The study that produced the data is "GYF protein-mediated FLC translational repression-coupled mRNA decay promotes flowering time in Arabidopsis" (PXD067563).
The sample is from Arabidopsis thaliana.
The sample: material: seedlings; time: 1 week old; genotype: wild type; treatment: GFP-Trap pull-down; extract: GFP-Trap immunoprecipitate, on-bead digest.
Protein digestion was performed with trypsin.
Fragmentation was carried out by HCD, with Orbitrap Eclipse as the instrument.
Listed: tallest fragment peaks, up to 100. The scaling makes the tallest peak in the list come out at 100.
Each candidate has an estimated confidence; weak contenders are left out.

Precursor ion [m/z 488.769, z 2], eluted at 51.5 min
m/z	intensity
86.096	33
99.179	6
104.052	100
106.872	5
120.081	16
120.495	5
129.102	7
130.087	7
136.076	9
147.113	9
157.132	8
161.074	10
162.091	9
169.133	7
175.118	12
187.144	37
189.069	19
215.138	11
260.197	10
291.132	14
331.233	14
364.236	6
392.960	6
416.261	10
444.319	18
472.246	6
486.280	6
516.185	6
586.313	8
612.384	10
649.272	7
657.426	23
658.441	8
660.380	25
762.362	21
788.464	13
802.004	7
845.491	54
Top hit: MGMNVLALK [almost certain, 99%]
Mods: none; Chemical formula: C42H77N11O11S2; Theoretical neutral mass: 975.5245 Da; Bonds covered: 7 of 8; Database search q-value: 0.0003
Peak labels: 86.096 L/I immonium, 104.052 M immonium, 129.102 y1-18, 130.087 y1-17, 147.113 y1, 161.074 a2, 189.069 b2, 260.197 y2, 331.233 y3, 444.319 y4, 657.426 y6, 788.464 y7, 845.491 y8